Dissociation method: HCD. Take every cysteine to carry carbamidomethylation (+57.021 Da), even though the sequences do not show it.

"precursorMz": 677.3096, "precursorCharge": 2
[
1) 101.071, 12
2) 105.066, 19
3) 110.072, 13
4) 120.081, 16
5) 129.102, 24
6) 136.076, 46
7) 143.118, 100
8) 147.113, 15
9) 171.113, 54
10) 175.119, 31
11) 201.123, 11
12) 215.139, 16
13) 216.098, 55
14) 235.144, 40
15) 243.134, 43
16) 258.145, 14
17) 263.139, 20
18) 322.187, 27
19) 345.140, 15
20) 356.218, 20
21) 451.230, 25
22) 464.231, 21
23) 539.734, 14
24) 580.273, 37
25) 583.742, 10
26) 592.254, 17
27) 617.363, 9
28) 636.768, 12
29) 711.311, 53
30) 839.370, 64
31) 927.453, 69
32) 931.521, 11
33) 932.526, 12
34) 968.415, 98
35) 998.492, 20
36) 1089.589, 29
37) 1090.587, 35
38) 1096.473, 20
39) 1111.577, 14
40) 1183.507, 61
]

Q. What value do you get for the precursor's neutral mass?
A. By the relation M = (m/z − 1.00728) × 2, M is 1352.605 Da.

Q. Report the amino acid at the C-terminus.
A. Residue: arginine (R).

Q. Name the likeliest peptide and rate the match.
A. GISQEQMQ(+0.98)EFR (confidence 99%)

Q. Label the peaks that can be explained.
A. y1 = 175.119; y2 = 322.187; y3 = 451.230; y4 = 580.273; y5 = 711.311; y6 = 839.370; y7 = 968.415; y8 = 1096.473; y9 = 1183.507; y9 2+ = 592.254; b2 = 171.113; b3 = 258.145; y8-H2O 2+ = 539.734; y9-NH3 2+ = 583.742; a2 = 143.118; internal IS = 201.123; internal SQ = 216.098; internal SQE = 345.140; imm Q = 101.071; imm F = 120.081

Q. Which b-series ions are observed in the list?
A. b2 and b3.

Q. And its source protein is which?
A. Alpha-actinin-4 (ACTN4, O43707), residues 761 to 771.

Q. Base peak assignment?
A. m/z 143.118 is assigned as a2, that is, the first 2 residues (GI), charge 1+, minus CO.